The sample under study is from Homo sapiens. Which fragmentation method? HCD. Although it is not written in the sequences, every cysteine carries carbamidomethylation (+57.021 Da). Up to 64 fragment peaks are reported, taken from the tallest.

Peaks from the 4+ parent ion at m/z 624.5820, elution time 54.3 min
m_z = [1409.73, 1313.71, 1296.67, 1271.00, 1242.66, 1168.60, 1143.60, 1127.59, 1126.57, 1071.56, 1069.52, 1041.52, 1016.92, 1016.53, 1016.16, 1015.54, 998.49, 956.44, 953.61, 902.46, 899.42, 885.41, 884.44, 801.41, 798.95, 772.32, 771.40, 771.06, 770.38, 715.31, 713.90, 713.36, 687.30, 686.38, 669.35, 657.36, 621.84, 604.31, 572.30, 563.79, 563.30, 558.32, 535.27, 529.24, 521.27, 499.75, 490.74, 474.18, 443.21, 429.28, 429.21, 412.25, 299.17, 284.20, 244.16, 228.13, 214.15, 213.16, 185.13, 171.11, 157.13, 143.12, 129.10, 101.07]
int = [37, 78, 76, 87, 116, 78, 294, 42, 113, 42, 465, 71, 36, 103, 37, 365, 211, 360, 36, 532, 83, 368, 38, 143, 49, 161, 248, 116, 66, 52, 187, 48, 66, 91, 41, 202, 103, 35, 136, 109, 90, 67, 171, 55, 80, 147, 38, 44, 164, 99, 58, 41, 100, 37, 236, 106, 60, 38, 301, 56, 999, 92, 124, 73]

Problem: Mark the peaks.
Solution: 244.16 (y2 +PK), 429.28 (y4 +GK), 558.32 (y5 +E), 686.38 (y6 +Q), 801.41 (y7 +D), 902.46 (y8 +T), 1015.54 (y9 +I), 1143.60 (y10 +Q), 572.30 (y10^2), 1242.66 (y11 +V), 621.84 (y11^2), 1313.71 (y12 +A), 657.36 (y12^2), 713.90 (y13^2 +L), 798.95 (y15^2 +GL), 771.06 (y22^3), 185.13 (b2 +AI), 713.36 (b7), 770.38 (b8 +G), 899.42 (b9 +E), 956.44 (b10 +G), 1069.52 (b11 +L), 535.27 (b11^2), 1126.57 (b22^2), 129.10 (y1-H2O), 412.25 (y4-NH3), 884.44 (y8-H2O), 563.30 (y10-H2O^2), 563.79 (y10-NH3^2), 1296.67 (y12-NH3), 157.13 (a2), 143.12 (int(GL-CO)), 171.11 (int(GL)), 228.13 (int(VQ)), 284.20 (int(GLL)), 299.17 (int(AVQ)), 474.18 (int(TDQE)), 101.07 (Imm-Q), 771.40 (y22^3+i)

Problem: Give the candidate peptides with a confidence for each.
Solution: AIDARDAGEGLLAVQITDQEGKPK [99%]